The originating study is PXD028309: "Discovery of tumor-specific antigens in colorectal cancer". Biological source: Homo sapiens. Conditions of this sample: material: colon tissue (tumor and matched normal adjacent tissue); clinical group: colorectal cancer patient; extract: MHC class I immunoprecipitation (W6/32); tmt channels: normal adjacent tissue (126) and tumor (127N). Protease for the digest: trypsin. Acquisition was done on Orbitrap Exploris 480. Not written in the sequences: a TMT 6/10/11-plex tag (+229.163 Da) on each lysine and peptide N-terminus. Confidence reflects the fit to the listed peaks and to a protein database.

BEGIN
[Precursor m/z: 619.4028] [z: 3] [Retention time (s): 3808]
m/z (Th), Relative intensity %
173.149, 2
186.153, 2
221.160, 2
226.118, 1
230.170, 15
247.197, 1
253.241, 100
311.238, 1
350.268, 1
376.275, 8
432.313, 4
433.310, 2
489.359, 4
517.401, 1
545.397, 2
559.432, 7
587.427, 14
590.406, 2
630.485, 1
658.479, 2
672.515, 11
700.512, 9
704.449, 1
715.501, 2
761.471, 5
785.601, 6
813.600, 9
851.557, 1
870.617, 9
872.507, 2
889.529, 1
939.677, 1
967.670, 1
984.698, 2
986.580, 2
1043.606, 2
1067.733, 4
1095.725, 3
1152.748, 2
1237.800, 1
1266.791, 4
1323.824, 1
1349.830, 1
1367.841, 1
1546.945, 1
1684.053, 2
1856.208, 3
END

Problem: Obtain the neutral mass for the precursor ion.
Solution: 1855.187 Da, calculated as (m/z − 1.00728) × 3.

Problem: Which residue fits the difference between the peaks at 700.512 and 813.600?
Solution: A residue mass of 113.084, that of leucine or isoleucine (L/I), matches the observed gap of 113.088.

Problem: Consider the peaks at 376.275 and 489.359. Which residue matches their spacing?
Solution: Gap 113.084: leucine or isoleucine (L/I), residue mass 113.084.

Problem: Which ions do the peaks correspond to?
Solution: whole tag 230.170, b1 587.427, a2 672.515, b2 700.512, b4 870.617, b3 813.600, y1 376.275, a1 559.432, a3 785.601, y5 761.471, a6 1067.733, b8 1266.791, y2 489.359, b6 1095.725, y3 590.406, y8 1043.606, y7 986.580, y6-NH3 872.507, b7 1152.748, y4 704.449, b5 967.670, b9-H2O 1349.830, y6 889.529, a5 939.677, internal-PQ 226.118, b9 1367.841

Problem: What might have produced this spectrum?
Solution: KILGPQGNTIK
Match confidence: confident, 99%
Alternatives: none

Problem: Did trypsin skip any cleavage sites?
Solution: 1, C-terminal to K1.